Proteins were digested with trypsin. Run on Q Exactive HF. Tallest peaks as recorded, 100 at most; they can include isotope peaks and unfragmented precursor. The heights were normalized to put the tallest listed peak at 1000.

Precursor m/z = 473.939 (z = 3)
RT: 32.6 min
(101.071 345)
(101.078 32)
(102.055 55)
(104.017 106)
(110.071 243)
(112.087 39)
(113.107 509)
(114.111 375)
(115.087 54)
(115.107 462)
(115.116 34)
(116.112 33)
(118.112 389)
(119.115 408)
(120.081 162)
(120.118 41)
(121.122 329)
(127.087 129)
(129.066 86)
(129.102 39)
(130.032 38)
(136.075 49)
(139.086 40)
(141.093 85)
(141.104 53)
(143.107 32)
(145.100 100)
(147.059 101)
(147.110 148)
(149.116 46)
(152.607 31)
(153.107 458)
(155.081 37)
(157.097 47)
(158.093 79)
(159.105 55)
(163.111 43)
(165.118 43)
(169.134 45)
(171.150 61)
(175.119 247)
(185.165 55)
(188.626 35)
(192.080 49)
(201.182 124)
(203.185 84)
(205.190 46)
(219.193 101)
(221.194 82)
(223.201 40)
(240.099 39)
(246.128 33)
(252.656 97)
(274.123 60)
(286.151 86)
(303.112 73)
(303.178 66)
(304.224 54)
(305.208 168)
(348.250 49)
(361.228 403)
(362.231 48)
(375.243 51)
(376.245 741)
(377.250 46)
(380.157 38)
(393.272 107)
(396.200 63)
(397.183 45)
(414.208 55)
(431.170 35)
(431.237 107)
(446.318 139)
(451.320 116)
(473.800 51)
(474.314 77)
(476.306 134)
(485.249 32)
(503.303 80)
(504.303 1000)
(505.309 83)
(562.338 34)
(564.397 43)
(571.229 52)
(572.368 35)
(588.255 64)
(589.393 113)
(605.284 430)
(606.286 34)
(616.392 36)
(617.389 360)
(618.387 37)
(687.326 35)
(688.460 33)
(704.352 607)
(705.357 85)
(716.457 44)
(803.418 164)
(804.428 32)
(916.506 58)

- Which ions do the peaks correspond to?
  175.12 (y(1)), 303.18 (y(2)), 431.24 (y(3)), 605.28 (y(4)), 704.35 (y(5)), 803.42 (y(6)), 916.51 (y(7)), 376.25 (b(1)), 504.30 (b(2)), 617.39 (b(3)), 716.46 (b(4)), 158.09 (y(1)-NH3), 286.15 (y(2)-NH3), 414.21 (y(3)-NH3), 588.26 (y(4)-NH3), 687.33 (y(5)-NH3), 348.25 (a(1)), 589.39 (a(3)), 246.13 (int VC[Propionamide]-CO), 274.12 (int VC[Propionamide]), 303.11 (int C[Propionamide]Q), 431.17 (int C[Propionamide]QQ), 101.07 (imm(Q)), 112.09 (imm(R-NH3)), 113.11 (reporter), 114.11 (reporter), 115.11 (reporter), 115.12 (reporter), 116.11 (reporter), 118.11 (reporter), 119.12 (reporter), 120.12 (reporter), 121.12 (reporter), 377.25 (b(1)+i), 505.31 (b(2)+i), 606.29 (y(4)+i), 618.39 (b(3)+i), 705.36 (y(5)+i), 804.43 (y(6)+i)

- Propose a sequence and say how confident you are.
  [iTRAQ8plex]-AQLVVC[Propionamide]QQR (prob. 0.90)

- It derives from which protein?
  peptidylprolyl isomerase (A0A8C2NN23), residues 391 to 399 (other genes whose proteins hold it: 3).

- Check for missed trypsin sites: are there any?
  No site was missed.

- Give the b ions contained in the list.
  b1, b2, b3 and b4.